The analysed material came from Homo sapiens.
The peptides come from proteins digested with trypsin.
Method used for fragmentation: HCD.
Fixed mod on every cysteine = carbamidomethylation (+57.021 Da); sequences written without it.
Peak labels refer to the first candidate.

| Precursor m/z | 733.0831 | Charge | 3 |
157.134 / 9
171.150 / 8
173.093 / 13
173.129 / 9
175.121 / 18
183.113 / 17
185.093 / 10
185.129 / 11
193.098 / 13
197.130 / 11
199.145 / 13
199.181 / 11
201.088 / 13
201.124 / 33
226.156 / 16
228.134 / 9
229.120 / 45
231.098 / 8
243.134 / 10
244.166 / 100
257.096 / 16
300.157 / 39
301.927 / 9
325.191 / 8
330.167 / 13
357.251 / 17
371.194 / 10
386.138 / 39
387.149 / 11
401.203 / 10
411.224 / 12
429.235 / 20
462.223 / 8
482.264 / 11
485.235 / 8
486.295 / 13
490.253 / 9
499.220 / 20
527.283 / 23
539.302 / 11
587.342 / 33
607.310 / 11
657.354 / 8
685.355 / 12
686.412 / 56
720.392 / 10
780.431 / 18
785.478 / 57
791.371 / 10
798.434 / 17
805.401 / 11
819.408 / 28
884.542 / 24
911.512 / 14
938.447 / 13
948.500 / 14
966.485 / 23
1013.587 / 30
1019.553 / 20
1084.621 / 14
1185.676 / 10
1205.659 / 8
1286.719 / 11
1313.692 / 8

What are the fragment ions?
244.166 y2 +PK | 357.251 y3 +I | 486.295 y4 +E | 587.342 y5 +T | 686.412 y6 +V | 785.478 y7 +V | 884.542 y8 +V | 1013.587 y9 +E | 1084.621 y10 +A | 1185.676 y11 +T | 1286.719 y12 +T | 229.120 b2 +LD | 300.157 b3 +A | 371.194 b4 +A | 527.283 b6 +GV | 685.355 b8 +AS | 798.434 b9 +L | 911.512 b10 +L | 1313.692 b14 | 226.156 y2-H2O | 780.431 b9-H2O | 201.124 a2 | 657.354 a8 | 171.150 VV-CO internal | 173.093 TA internal | 199.145 VV internal | 201.088 AE internal | 228.134 AGV internal | 231.098 TE internal | 243.134 EI internal | 330.167 VTE internal | 401.203 TAEV internal | 429.235 VVTE internal

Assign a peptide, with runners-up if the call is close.
LDAAGVASLLTTAEVVVTEIPK
Confidence: 99%